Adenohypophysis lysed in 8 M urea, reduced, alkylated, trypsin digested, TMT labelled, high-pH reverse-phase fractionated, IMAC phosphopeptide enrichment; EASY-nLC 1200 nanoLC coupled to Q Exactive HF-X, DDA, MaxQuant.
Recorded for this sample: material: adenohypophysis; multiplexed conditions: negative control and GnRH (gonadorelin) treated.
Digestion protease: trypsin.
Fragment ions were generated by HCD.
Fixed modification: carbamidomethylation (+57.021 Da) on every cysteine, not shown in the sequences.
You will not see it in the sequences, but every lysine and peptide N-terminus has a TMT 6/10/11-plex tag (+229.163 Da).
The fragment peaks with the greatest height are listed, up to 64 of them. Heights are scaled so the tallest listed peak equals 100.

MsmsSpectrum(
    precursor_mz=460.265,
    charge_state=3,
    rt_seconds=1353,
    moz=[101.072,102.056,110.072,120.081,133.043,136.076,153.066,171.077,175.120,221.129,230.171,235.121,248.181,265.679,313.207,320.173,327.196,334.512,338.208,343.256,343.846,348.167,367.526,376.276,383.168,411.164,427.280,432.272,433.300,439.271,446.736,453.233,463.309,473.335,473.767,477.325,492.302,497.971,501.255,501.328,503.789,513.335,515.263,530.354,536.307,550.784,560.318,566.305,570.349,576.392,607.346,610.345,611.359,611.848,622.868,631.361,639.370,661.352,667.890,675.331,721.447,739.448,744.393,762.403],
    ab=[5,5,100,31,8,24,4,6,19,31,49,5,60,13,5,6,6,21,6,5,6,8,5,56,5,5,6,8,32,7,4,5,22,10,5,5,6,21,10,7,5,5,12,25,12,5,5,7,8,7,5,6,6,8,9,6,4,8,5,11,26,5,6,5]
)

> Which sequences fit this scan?
ITGCTSPGK (0.99)

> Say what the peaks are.
376.276 is y1, 230.171 is tag ion, 433.300 is y2, 530.354 is y3, 265.679 is y3^2, 473.335 is a3, 661.352 is b4, 133.043 is immonium C(cam), 501.328 is b3, 744.393 is b5-H2O, 343.256 is b1, 762.403 is b5